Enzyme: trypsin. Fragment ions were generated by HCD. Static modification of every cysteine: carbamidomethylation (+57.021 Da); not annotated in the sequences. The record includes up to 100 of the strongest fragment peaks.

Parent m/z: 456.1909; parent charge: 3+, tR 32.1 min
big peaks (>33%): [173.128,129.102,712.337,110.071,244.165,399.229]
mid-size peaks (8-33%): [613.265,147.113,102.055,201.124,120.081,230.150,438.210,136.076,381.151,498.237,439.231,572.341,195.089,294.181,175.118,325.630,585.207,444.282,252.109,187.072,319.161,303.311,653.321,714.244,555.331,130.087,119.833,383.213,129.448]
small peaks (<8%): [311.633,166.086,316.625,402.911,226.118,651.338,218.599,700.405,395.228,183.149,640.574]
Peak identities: y1+ 166.086 | y2+ 294.181 | y3+ 395.228 | b2+ 252.109 | b3+ 381.151 | b5+ 585.207 | b6+ 714.244 | imm(E) 102.055 | imm(H) 110.071 | imm(F) 120.081
Assignment: NHEM(+15.99)GEEETKF, firm
Chemical formula: C56H83N15O23S
Explained intensity: 20%
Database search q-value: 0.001
Precursor neutral mass: 1365.551 Da